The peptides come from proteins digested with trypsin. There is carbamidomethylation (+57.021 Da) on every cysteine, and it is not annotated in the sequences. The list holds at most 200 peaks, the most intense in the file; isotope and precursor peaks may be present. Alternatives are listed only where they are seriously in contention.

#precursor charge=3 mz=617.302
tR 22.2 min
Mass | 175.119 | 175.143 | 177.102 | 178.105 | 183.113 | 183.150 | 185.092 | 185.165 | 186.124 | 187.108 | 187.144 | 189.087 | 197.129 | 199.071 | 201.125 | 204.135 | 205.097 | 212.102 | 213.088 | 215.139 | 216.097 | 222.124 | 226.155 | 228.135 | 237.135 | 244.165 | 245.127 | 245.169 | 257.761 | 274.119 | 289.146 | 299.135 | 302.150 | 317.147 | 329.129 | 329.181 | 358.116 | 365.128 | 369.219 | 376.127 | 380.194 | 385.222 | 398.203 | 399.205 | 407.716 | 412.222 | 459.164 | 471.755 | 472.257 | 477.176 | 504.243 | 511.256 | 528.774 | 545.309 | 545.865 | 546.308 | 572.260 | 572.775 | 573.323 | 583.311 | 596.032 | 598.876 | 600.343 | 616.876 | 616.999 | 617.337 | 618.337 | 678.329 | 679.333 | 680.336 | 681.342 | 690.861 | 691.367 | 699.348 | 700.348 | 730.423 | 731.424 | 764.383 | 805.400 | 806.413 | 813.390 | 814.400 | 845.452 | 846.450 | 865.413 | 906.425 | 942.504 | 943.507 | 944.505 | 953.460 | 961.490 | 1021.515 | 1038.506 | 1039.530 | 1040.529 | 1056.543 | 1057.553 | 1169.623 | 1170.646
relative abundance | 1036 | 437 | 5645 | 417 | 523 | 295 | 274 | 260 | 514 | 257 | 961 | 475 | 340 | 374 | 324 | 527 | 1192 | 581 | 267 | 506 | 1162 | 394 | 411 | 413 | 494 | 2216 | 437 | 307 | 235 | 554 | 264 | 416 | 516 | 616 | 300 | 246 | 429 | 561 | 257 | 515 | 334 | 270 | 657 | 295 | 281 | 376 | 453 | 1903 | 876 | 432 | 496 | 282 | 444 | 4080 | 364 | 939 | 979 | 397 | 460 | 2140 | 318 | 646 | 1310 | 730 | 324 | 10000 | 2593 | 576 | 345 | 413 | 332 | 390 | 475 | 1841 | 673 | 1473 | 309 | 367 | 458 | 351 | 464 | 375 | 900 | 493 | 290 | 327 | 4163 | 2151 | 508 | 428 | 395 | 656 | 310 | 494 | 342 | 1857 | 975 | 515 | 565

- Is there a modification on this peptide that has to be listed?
  No, there is none to report.

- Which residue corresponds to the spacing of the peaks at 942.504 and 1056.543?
  The step is 114.039; asparagine (N) has residue mass 114.043 and matches it.

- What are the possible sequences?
  * GFCSQTLNPDGKPGFPK	high, 99%

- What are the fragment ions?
  177.102 [a2] | 178.105 [a2 13C] | 185.092 [int(PD-CO)] | 186.124 [int(GK)] | 187.144 [int(TL-CO)] | 197.129 [int(TL-H2O)] | 205.097 [b2] | 212.102 [int(NP)] | 213.088 [int(PD)] | 215.139 [int(TL)] | 216.097 [int(SQ)] | 226.155 [y2-H2O] | 228.135 [int(LN)] | 244.165 [y2] | 245.127 [int(FP)] | 245.169 [y2 13C] | 299.135 [int(SQT-H2O)] | 302.150 [int(PGF)] | 317.147 [int(SQT)] | 329.181 [int(TLN)] | 358.116 [int(CSQ-H2O)] | 365.128 [b3] | 376.127 [int(CSQ)] | 398.203 [int(PDGK)] | 399.205 [int(PGFP)] | 471.755 [y9 2+] | 472.257 [y9 2+ 13C] | 477.176 [int(CSQT)] | 528.774 [y10 2+] | 545.309 [y5] | 546.308 [y5 13C] | 690.861 [y13-H2O 2+] | 691.367 [y13-NH3 2+] | 730.423 [y7] | 731.424 [y7 13C] | 845.452 [y8] | 846.450 [y8 13C] | 942.504 [y9] | 943.507 [y9 13C] | 944.505 [y9 13C2] | 1039.530 [y10-NH3] | 1040.529 [y10-NH3 13C] | 1056.543 [y10] | 1057.553 [y10 13C] | 1169.623 [y11]